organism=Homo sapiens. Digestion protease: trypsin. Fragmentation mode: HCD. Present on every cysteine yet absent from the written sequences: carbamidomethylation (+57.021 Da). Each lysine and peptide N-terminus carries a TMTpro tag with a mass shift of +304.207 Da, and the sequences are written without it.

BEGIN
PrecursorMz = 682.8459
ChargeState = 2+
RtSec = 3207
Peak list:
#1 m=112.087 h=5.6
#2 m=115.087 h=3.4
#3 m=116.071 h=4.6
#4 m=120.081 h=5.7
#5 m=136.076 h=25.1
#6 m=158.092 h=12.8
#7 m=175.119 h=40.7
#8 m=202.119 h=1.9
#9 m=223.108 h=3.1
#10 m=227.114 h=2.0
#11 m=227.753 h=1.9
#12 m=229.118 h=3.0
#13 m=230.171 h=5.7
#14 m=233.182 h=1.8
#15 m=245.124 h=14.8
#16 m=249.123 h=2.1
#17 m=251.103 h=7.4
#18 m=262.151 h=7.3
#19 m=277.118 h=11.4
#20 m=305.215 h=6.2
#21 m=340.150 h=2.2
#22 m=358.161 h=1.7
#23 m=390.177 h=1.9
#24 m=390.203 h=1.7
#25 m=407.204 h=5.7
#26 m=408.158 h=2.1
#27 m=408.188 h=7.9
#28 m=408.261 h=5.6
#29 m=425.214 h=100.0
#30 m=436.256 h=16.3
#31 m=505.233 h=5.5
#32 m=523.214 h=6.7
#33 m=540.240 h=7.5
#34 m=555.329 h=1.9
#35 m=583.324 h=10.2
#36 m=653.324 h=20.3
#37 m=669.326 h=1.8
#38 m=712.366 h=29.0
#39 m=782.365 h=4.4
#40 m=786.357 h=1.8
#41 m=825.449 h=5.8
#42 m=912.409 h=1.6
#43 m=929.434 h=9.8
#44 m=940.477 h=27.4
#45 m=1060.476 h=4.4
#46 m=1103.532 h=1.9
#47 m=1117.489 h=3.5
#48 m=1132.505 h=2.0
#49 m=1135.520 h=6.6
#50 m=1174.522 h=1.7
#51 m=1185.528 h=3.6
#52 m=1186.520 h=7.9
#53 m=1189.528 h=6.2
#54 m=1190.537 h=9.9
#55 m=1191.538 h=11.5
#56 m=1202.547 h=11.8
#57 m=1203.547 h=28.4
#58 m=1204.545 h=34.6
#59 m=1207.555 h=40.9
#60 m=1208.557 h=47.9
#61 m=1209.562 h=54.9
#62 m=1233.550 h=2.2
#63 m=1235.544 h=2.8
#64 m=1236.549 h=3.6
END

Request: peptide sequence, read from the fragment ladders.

Precursor m/z 682.8459, charge 2+, neutral mass 1363.677 Da.

y series read C-terminus first; origin at water plus a proton (19.018):
y1 175.119: +156.101 = R
y2 262.151: +87.032 = S
y3 425.214: +163.063 = Y
y4 540.240: +115.026 = D
y5 653.324: +113.084 = L/I
y6 782.365: +129.041 = E
y7 929.434: +147.069 = F
From the final y ion to the full peptide (MH+): 435.25 = M with the terminal +304.21

b ions read from the N-terminal end; the starting point is a proton (1.007):
b1 436.256: +435.249 = M with the terminal +304.21
b2 583.324: +147.068 = F
b3 712.366: +129.042 = E
b4 825.449: +113.083 = L/I
b5 940.477: +115.028 = D
b6 1103.532: +163.055 = Y
Subtract the last b ion from the whole peptide (MH+, less water): 243.14 = tentatively R + S, order unknown

The spectrum is assigned to MFEIDYSR, calculated mass 1363.677 Da. The masses do not tell L from I, so that choice is not read from the ladders.

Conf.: very strong, 99%
Interpreted peaks: 112.087 -> imm(R-NH3); 120.081 -> imm(F); 136.076 -> imm(Y); 158.092 -> y1-NH3; 175.119 -> y1; 223.108 -> int YS-CO; 229.118 -> int ID; 245.124 -> y2-NH3; 249.123 -> int FE-CO; 251.103 -> int YS; 262.151 -> y2; 277.118 -> int FE; 305.215 -> cleaved tag; 340.150 -> int EID-H2O; 358.161 -> int EID; 390.203 -> int FEI; 407.204 -> y3-H2O; 408.188 -> y3-NH3; 408.261 -> a1; 425.214 -> y3; 436.256 -> b1; 505.233 -> int FEID; 523.214 -> y4-NH3; 540.240 -> y4; 555.329 -> a2; 583.324 -> b2; 653.324 -> y5; 712.366 -> b3; 782.365 -> y6; 825.449 -> b4; 912.409 -> y7-NH3; 929.434 -> y7; 940.477 -> b5; 1103.532 -> b6